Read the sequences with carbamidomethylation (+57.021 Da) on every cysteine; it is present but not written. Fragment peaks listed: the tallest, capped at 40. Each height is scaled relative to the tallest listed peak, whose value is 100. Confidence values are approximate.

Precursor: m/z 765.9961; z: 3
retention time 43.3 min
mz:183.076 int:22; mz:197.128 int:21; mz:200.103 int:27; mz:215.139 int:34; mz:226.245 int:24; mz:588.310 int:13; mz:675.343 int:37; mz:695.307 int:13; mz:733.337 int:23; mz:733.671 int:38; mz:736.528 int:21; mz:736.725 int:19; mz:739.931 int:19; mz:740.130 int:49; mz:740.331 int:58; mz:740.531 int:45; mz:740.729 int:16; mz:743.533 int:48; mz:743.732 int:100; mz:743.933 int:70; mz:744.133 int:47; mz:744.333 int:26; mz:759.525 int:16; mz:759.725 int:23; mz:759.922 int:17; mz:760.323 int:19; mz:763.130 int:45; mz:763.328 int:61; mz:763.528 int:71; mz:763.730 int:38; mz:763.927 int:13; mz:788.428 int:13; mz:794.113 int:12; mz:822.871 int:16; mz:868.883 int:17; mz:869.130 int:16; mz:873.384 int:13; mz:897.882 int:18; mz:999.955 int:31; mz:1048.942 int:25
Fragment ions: 183.076 b2-NH3, 200.103 b2, 588.310 y5, 675.343 y6, 733.337 parent-H3PO4 3+, 733.671 parent-H3PO4 3+ isotope, 760.323 parent-NH3 3+, 788.428 y7, 999.955 y18-H3PO4 2+, 1048.942 y18 2+
First choice: AQSDDTSLHQET[Phospho]DISSTQPR, toss-up / AQSDDTS[Phospho]LHQETDISSTQPR, long shot / AQS[Phospho]DDTSLHQETDISSTQPR, long shot
Measured neutral mass: 2294.966 Da

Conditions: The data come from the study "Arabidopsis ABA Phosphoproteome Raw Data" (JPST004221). In terms of species, the sample is from Arabidopsis thaliana. Conditions of this sample: strain: Col-0; genotype: wild type; material: root; treatment: abscisic acid (ABA); dose: 50 µM; time: 0 min; extract: phosphopeptide enrichment (HAMMOC). The sample was digested using trypsin. These are HCD spectra acquired on Q Exactive.